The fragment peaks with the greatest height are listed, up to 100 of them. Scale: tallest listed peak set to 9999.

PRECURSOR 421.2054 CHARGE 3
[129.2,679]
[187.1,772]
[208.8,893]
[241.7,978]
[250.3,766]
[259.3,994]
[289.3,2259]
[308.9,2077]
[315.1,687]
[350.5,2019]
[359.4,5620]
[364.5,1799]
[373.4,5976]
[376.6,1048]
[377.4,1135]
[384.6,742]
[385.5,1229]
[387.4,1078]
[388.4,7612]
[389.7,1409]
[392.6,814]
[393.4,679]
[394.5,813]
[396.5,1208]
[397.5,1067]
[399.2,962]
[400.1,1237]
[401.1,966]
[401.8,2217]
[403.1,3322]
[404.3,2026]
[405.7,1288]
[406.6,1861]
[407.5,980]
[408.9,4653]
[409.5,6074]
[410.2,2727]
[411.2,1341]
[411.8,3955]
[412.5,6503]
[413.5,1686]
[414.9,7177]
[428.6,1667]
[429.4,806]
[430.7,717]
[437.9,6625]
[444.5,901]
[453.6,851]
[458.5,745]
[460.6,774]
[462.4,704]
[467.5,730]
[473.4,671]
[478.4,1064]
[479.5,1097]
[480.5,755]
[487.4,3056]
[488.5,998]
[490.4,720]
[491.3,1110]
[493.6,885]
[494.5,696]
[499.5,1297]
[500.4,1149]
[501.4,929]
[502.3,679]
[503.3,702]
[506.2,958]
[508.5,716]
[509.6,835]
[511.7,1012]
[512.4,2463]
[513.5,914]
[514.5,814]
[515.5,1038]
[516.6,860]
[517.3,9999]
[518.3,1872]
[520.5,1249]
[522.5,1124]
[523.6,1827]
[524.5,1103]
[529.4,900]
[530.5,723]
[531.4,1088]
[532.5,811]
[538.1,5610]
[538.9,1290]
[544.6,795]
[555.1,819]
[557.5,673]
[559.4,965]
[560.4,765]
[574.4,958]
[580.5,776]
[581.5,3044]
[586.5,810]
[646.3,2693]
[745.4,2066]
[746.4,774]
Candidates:
- GEKESDVEVNR (0.99)
PTMs: none
Mass error: -0.2 ppm
Share of listed intensity explained: 33%
Backbone bonds with an ion: 6 of 10
Precursor neutral mass: 1260.594 Da
Explained peaks: 289.3 (y2); 388.4 (y3); 517.3 (y4); 308.9 (y5(2+)); 538.1 (y9(2+)); 359.4 (y9(3+)); 187.1 (b2); 531.4 (b5); 646.3 (b6); 745.4 (b7); 373.4 (b7(2+)); 437.9 (b8(2+)); 487.4 (b9(2+)); 518.3 (y4+i); 746.4 (b7+i)

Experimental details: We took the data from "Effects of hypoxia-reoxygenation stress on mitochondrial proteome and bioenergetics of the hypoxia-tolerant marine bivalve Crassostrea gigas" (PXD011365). Species: Magallana gigas. Experimental condition: material: gill mitochondria; extract: phosphoprotein-enriched mitochondrial proteins. Digestion enzyme: trypsin. Fragment masses are of low resolution, good to about 0.5 m/z.